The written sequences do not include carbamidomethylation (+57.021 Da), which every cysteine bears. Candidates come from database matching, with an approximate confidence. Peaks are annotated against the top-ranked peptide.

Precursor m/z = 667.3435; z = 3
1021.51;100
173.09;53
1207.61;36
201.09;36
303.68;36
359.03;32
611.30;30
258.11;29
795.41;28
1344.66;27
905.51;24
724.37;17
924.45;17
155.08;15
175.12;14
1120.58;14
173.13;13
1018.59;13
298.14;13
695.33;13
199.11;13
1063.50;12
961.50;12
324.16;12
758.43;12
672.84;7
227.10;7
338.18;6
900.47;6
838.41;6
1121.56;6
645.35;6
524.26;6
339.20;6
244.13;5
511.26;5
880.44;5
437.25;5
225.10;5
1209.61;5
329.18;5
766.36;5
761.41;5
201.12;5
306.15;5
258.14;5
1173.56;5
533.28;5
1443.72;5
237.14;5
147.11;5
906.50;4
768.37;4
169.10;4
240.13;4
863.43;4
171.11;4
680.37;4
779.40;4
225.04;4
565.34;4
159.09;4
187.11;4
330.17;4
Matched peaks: 175.12 y_1, 338.18 y_2, 524.26 y_3, 611.30 y_4, 306.15 y_4++, 724.37 y_5, 795.41 y_6, 924.45 y_7, 1021.51 y_8, 511.26 y_8++, 1120.58 y_9, 1207.61 y_10, 1344.66 y_11, 672.84 y_11++, 1443.72 y_12, 900.47 y_16++, 201.09 b_2, 258.11 b_3, 880.44 b_9, 961.50 b_10-H2O, 173.09 a_2, 169.10 int VS-H2O, 173.13 int SI-CO, 187.11 int VS, 199.11 int PE-CO, 201.12 int SI, 225.10 int HS, 227.10 int PE, 237.14 int VH, 244.13 int GVS, 298.14 int PEA, 324.16 int VHS, 159.09 immonium W
Sequence: AEGVSIVHSVPEALSWYR
Confidence in the match: near certain, 99%
Modified residues: none
Molecular formula: C91H138N24O27
Protein match: Dihydrofolate reductase (IGS65_003465, A0AAX1K4C8)
Protein positions: 78-95
Taxon: Streptococcus mutans
Measured neutral mass: 1999.009 Da
Order taken from the database: A1-E2, V4-I6

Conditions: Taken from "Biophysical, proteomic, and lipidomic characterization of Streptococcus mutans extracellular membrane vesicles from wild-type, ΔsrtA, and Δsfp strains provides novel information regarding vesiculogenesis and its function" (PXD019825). This sample is of Streptococcus mutans serotype C origin. The sample: material: cytoplasmic membrane; medium: Terleckyj defined medium; genotype: wild type. Peptides were generated by digestion with trypsin. Spectrometer: Q Exactive HF.